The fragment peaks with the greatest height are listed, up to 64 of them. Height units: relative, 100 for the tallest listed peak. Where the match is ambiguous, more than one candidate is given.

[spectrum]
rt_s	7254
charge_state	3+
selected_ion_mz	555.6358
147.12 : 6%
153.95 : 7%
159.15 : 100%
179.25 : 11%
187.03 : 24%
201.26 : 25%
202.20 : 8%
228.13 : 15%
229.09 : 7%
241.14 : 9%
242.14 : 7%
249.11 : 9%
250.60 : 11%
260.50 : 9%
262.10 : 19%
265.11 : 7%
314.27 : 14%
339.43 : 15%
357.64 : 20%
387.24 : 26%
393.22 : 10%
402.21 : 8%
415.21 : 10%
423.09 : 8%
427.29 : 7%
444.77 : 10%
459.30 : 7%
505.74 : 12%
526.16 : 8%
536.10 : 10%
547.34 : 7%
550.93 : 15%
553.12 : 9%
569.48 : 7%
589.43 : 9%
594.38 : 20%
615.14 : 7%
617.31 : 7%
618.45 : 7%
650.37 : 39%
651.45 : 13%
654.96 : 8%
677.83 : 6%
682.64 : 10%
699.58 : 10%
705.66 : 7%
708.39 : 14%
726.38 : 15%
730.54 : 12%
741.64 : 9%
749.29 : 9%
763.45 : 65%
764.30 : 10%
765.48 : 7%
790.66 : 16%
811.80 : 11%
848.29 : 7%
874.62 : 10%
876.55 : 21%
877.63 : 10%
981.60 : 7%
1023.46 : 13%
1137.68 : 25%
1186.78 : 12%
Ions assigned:
a2	159.15
y6	763.45
y5	650.37
a4	387.24
y9	1137.68
b2	187.03
y7	876.55
y5 isotope	651.45
y8	1023.46
b4	415.21
y6 isotope	764.30
y7 isotope	877.63
y11²⁺	682.64
y9²⁺	569.48
y1	147.12
Likeliest peptide: SVDIINM(ox)LLNFEIK
Confidence in the match: confident, 99%
Calculated mass: 1663.8855 Da
Error: +0.0 ppm
Cleavages seen: 9 of 13
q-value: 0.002
Precursor neutral mass: 1663.886 Da

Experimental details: The study covers Homo sapiens and Mus musculus. Conditions of this sample: extract: in-gel tryptic digest. enzyme=trypsin. The instrument was Orbitrap Fusion Lumos, and the fragmentation method was HCD. The fragment scans are low resolution (about ±0.5 m/z).